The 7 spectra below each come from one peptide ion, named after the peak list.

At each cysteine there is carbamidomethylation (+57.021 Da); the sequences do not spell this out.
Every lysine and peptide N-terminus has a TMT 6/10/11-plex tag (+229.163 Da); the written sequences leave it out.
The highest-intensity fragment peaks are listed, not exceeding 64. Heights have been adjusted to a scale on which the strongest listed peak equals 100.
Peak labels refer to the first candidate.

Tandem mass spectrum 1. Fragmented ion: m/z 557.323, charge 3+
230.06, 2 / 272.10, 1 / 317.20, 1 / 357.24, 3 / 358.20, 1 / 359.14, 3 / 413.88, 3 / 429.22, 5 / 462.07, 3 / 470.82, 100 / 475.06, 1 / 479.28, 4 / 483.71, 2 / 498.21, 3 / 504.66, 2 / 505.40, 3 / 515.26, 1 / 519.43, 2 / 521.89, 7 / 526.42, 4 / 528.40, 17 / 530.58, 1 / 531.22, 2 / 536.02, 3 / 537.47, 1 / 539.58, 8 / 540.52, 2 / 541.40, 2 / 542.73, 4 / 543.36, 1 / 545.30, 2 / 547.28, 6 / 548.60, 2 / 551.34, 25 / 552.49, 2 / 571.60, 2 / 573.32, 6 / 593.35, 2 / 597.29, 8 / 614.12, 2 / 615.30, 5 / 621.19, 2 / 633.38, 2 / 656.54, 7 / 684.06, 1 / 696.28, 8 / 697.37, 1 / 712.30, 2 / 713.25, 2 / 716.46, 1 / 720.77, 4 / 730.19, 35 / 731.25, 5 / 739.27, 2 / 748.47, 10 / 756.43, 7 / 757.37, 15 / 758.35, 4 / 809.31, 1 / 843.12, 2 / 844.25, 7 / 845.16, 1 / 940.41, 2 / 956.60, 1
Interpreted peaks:
* 359.14 = y_3
* 470.82 = y_8 2+
* 429.22 = b_3
* 615.30 = b_5
* 730.19 = b_6
* 844.25 = b_7
* 479.28 = b_8 2+
* 748.47 = b_13 2+
* 498.21 = y_4-NH3
* 528.40 = y_9 2+ or b_4
* 551.34 = prec-H2O 3+
* 731.25 = b_6 isotope
* 845.16 = b_7 isotope
Candidate sequences:
1. GAAVSN[+0.9840]NIVVRPSR - 0.98
PTMs: deamidation on N6
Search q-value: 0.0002
Source protein: Neuronal cell adhesion molecule (Nrcam, Q810U4)
Position in protein: 124-137

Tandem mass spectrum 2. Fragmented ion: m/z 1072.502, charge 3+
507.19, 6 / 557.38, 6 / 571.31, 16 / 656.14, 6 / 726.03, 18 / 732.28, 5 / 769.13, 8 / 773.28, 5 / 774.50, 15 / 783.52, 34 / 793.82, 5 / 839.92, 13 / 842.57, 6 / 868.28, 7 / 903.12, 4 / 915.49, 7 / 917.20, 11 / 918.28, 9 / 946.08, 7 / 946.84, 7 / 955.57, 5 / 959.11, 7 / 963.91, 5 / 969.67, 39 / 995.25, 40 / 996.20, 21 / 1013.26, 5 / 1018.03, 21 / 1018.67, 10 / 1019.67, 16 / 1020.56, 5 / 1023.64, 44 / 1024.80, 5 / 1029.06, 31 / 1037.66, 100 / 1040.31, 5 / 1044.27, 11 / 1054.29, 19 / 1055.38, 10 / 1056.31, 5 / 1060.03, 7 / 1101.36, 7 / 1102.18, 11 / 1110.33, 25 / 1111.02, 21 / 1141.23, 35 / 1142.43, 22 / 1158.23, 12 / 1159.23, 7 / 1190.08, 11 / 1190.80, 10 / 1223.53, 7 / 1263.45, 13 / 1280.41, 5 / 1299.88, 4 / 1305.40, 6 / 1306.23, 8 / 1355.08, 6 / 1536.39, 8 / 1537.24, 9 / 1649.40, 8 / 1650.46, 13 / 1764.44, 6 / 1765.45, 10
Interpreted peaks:
* 656.14 = y_6
* 769.13 = y_7
* 995.25 = y_9
* 1158.23 = y_10
* 1305.40 = y_11
* 1536.39 = y_14
* 1764.44 = y_16
* 1037.66 = y_19 2+
* 507.19 = b_2
* 732.28 = b_4
* 917.20 = b_6
* 1054.29 = b_7
* 571.31 = b_8 2+
* 726.03 = b_11 2+
* 783.52 = b_12 2+
* 839.92 = b_13 2+
* 868.28 = b_14 2+
* 1029.06 = b_17 2+
* 1110.33 = b_18 2+
* 1223.53 = b_20 2+
* 1280.41 = b_21 2+
* 1019.67 = b_17-H2O 2+
* 1101.36 = b_18-H2O 2+
* 996.20 = y_9 isotope
* 1055.38 = b_7 isotope
* 1159.23 = y_10 isotope
* 1537.24 = y_14 isotope
Candidate sequences:
1. NYPQGQHSPPDDIGSSFYPELGSYSSR isolated at M+1 - 0.99
PTMs: only the fixed ones
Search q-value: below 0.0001
Source protein: Glycoprotein endo-alpha-1,2-mannosidase (Manea, Q6NXH2)
Position in protein: 138-164

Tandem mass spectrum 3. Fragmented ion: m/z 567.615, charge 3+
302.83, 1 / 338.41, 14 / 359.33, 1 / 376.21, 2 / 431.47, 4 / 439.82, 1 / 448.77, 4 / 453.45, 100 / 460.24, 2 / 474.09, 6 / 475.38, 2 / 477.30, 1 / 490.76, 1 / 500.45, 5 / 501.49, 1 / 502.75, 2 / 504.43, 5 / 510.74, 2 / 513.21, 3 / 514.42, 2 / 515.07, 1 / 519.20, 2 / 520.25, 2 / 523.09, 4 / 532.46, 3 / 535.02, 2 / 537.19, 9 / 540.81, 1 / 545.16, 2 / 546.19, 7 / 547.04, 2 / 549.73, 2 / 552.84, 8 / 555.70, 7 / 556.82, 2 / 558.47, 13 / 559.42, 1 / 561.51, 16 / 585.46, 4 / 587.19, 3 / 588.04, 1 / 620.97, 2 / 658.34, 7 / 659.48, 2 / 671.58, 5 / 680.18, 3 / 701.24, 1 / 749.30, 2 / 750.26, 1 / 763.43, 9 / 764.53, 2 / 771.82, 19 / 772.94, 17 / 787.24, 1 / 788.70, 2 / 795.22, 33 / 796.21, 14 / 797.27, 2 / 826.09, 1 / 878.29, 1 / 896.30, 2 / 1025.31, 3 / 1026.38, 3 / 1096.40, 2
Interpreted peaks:
* 338.41 = y_5 2+
* 453.45 = y_7 2+
* 680.18 = b_4
* 795.22 = b_5
* 896.30 = b_6
* 448.77 = b_6 2+
* 1025.31 = b_7
* 513.21 = b_7 2+
* 763.43 = b_11 2+
* 474.09 = y_3-NH3
* 587.19 = y_4-NH3
* 561.51 = prec-H2O 3+
* 588.04 = y_4-NH3 isotope
* 796.21 = b_5 isotope
* 1026.38 = b_7 isotope
Candidate sequences:
1. ETYGDTEAICRR isolated at M+1 - 0.99
PTMs: only the fixed ones
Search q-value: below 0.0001
Source protein: Plasma membrane calcium-transporting ATPase 2 (Atp2b2, Q9R0K7)
Position in protein: 48-59

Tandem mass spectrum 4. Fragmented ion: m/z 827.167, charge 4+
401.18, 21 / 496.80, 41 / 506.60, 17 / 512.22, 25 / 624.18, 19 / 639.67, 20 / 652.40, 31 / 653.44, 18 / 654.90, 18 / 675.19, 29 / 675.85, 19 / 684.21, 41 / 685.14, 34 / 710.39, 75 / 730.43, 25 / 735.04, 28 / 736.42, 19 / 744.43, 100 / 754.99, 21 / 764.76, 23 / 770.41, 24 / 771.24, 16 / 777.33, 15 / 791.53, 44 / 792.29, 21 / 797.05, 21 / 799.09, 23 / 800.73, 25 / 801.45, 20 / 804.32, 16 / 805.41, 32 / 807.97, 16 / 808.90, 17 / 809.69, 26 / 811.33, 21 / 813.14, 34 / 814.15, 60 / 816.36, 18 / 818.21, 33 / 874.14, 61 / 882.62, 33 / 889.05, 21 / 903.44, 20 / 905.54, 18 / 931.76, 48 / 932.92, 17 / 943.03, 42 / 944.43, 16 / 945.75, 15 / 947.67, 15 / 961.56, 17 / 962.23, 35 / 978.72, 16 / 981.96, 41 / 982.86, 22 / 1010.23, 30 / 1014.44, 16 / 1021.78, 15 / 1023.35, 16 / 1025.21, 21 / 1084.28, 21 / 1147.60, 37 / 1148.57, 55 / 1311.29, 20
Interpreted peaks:
* 401.18 = y_3
* 684.21 = y_6
* 1023.35 = y_9
* 943.03 = y_17 2+
* 978.72 = y_18 2+
* 1147.60 = y_22 2+
* 652.40 = b_4
* 1010.23 = b_8
* 961.56 = b_17 2+
* 512.22 = y_9 2+ or y_4-H2O
* 653.44 = b_4 isotope
Candidate sequences:
1. TSSFLSSAPVAAAPELYGACAPELPGEPER isolated at M+2 - 0.90
PTMs: only the fixed ones
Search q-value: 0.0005
Source protein: RB1-inducible coiled-coil protein 1 (Rb1cc1, Q9ESK9)
Position in protein: 1390-1419

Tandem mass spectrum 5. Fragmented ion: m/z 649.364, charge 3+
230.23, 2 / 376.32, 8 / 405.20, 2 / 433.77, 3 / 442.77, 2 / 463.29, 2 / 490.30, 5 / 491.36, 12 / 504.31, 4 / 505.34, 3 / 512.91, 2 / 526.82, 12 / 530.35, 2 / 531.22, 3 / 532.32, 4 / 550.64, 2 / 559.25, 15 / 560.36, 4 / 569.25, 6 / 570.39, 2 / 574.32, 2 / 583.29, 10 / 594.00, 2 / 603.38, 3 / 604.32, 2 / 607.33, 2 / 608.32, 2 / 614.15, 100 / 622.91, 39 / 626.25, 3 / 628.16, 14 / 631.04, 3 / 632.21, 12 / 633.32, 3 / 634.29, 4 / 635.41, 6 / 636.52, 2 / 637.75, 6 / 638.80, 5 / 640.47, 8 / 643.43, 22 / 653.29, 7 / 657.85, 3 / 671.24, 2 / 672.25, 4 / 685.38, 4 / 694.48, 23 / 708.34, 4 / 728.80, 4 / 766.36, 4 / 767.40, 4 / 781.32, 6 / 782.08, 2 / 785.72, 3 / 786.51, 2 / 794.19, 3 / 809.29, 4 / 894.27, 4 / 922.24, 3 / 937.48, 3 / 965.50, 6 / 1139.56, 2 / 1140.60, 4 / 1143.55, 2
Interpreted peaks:
* 376.32 = y_1
* 490.30 = y_2
* 653.29 = y_3
* 965.50 = y_6
* 569.25 = y_8 2+
* 637.75 = y_9 2+
* 694.48 = y_10 2+
* 559.25 = b_3
* 672.25 = b_4
* 809.29 = b_5
* 433.77 = b_6 2+
* 491.36 = b_7 2+
* 526.82 = b_8 2+
* 583.29 = b_9 2+
* 728.80 = b_11 2+
* 531.22 = a_3
* 643.43 = prec-H2O 3+
* 560.36 = b_3 isotope
Candidate sequences:
1. LTDIHGN[+0.9840]ALQYNK - 0.98
PTMs: deamidation on N7
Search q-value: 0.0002
Source protein: 3'(2'),5'-bisphosphate nucleotidase 1 (Bpnt1, Q9Z0S1)
Position in protein: 262-274

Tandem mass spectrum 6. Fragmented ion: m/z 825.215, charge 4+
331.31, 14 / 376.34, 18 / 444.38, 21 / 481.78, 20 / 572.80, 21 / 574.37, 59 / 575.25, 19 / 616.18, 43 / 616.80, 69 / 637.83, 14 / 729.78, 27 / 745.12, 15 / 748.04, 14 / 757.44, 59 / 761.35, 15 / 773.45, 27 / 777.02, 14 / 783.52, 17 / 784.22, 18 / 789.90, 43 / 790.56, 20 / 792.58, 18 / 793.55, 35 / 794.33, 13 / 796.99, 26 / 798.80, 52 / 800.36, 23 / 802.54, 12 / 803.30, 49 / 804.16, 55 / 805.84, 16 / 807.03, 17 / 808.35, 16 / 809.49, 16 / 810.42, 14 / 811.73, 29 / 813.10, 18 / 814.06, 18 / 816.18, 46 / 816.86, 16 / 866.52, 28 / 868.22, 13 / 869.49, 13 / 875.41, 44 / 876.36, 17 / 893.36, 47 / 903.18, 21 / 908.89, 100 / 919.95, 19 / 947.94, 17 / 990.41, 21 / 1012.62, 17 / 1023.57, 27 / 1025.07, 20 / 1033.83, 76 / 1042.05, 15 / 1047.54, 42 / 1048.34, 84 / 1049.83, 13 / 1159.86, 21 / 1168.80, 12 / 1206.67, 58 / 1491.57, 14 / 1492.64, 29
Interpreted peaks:
* 376.34 = y_1
* 574.37 = y_3
* 783.52 = y_9 2+
* 919.95 = y_11 2+
* 1033.83 = y_13 2+
* 990.41 = y_19 3+
* 481.78 = b_4 2+
* 616.80 = b_7 2+
* 866.52 = b_11 2+
* 947.94 = b_12 2+
* 908.89 = b_17 3+
* 1012.62 = b_13 2+ or y_5-H2O
* 575.25 = y_3 isotope
Candidate sequences:
1. VEFKPGDQVICYEENKVPTK isolated at M+1 - 0.99
PTMs: only the fixed ones
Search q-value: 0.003
Source protein: Translation initiation factor IF-2, mitochondrial (Mtif2, Q91YJ5)
Position in protein: 701-720

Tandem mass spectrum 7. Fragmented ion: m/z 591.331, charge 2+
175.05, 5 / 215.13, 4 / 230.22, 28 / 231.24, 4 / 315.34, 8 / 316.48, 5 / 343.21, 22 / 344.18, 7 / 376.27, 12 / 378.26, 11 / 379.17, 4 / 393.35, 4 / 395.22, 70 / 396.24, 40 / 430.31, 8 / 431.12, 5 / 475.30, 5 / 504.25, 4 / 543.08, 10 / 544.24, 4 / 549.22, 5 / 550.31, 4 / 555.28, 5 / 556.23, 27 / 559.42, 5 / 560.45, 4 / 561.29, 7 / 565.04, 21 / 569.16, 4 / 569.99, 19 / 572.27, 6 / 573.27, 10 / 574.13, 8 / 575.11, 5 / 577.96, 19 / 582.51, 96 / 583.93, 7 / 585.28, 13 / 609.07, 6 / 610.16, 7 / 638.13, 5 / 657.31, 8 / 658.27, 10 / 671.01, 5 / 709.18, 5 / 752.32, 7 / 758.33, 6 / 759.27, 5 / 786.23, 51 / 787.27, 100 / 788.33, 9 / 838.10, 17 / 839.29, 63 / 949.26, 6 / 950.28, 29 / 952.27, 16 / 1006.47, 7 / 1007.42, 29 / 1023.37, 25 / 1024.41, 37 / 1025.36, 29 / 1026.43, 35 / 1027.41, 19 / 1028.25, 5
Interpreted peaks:
* 175.05 = y_1
* 395.22 = y_3
* 638.13 = y_5
* 376.27 = y_6 2+
* 838.10 = y_7
* 343.21 = b_1
* 430.31 = b_2
* 543.08 = b_3
* 657.31 = b_4
* 786.23 = b_5
* 949.26 = b_6
* 1006.47 = b_7
* 215.13 = y_2-NH3
* 315.34 = a_1
* 758.33 = a_5
* 544.24 = b_3 isotope
Candidate sequences:
1. LSLNEYGR isolated at M+1 - 0.99
PTMs: only the fixed ones
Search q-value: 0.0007
Source protein: Phospholipid-transporting ATPase ABCA3 (Abca3, Q8R420)
Position in protein: 958-965

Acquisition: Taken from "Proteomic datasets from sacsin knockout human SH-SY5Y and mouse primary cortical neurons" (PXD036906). Derived from Mus musculus. Protein cleavage by trypsin. MS/MS fragmentation: CID. Fragments were measured at unit resolution, so match them within 0.5 m/z.